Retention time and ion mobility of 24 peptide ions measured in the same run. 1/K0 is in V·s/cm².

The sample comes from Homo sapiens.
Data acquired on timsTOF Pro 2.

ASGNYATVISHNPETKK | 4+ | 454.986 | 34.2 min | 0.771
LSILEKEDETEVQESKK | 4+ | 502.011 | 45.1 min | 0.845
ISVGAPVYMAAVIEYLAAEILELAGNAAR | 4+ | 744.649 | 108.3 min | 1.028
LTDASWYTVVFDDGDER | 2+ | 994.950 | 88.0 min | 1.172
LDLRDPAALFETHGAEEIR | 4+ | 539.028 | 78.0 min | 0.849
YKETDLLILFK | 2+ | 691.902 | 82.0 min | 1.011
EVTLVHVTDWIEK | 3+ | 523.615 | 76.3 min | 0.804
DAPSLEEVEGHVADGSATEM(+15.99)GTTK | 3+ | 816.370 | 61.2 min | 1.078
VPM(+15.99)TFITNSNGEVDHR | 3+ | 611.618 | 48.9 min | 0.886
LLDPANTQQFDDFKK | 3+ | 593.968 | 61.2 min | 0.898
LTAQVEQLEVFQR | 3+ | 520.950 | 72.0 min | 0.825
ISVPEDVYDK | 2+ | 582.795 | 55.9 min | 0.922
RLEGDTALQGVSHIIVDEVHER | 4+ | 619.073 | 72.8 min | 0.918
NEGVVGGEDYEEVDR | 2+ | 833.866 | 50.6 min | 1.071
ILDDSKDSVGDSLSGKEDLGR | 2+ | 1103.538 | 54.0 min | 1.312
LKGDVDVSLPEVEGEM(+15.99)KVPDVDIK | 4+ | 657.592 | 72.2 min | 0.982
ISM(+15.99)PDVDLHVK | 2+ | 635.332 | 51.6 min | 0.988
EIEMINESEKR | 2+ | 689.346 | 38.7 min | 1.024
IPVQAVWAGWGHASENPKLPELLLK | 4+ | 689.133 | 89.8 min | 0.986
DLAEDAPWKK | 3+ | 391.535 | 50.6 min | 0.732
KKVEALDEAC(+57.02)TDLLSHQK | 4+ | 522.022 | 49.9 min | 0.875
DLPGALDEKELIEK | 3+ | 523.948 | 66.3 min | 0.827
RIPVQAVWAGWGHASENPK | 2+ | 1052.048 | 62.8 min | 1.198
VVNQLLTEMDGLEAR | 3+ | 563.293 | 80.6 min | 0.871